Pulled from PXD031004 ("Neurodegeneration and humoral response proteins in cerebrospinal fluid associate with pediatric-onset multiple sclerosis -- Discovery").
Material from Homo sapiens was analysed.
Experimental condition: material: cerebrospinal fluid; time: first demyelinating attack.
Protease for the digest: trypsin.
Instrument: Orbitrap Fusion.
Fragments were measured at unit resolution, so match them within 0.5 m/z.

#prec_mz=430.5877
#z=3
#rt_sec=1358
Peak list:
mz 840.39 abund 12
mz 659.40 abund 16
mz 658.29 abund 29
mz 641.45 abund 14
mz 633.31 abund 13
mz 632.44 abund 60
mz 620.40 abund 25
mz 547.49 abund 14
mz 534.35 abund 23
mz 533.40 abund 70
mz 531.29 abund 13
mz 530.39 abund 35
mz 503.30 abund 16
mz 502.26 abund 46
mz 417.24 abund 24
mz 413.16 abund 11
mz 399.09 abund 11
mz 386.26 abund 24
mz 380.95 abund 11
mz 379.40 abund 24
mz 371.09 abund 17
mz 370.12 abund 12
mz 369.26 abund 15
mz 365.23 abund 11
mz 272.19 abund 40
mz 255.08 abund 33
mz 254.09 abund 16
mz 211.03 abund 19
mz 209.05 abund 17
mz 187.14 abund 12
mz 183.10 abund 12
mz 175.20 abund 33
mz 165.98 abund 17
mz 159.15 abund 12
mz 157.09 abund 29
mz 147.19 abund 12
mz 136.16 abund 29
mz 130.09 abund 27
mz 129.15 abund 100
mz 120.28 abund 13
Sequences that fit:
#1 RPYLKVFNPR (0.99)
Mods: none | Formula: C61H96N18O13 | Mass error: +0.7 ppm | Share of listed intensity explained: 55% | Bonds covered: 7 of 9 | Protein: Ceruloplasmin (CP, P00450) | Position in protein: 902-911 | Observed mass: 1288.741 Da | Residues the ladder does not order: R1-Y3
Interpreted peaks: a1 (129.15), imm(Y) (136.16), y1 (175.20), y2 (272.19), y3-NH3 (369.26), b6 2+ (379.40), y6 2+ (380.95), y3 (386.26), b3 (417.24), b4 (530.39), b4 iso1 (531.29), y4 (533.40), y4 iso1 (534.35), y5 (632.44), y5 iso1 (633.31), b5-NH3 (641.45)